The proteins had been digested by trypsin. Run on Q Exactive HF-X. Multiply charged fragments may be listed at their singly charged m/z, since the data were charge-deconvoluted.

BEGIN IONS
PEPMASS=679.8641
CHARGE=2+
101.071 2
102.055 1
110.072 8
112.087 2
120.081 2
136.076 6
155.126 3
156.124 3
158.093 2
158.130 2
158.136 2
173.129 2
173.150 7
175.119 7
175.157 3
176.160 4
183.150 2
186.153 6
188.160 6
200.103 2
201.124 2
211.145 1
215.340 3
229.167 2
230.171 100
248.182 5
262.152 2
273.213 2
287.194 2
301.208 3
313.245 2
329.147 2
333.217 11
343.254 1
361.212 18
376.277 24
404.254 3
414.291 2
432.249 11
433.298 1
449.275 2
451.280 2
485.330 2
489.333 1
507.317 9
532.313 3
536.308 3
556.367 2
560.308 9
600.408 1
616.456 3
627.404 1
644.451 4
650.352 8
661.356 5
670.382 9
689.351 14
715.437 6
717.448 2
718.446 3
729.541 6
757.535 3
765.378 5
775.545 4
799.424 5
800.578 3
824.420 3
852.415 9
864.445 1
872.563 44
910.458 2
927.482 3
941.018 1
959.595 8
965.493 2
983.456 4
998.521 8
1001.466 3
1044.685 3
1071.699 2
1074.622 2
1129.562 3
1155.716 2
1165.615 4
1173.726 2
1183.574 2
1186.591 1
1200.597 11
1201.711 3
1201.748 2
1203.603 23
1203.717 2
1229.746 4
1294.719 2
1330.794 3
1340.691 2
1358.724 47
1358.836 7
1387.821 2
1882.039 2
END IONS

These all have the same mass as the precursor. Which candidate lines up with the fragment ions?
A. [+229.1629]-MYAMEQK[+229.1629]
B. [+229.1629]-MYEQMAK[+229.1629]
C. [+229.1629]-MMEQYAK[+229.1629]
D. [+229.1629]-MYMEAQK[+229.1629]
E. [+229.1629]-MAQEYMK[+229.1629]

Option E.

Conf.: 0.99
Ions assigned:
whole tag 230.171
prec 1358.724
y1 376.277
b1 361.212
b4 689.351
a1 333.217
b2 432.249
b3 560.308
y3 670.382
y2 507.317
b5 852.415
y6 998.521
Y immonium 136.076
a4 661.356
y4 799.424
b6 983.456
a3 532.313
y5 927.482
a5 824.420
a2 404.254
Q immonium 101.071
y5-NH3 910.458
internal AQE 329.147
E immonium 102.055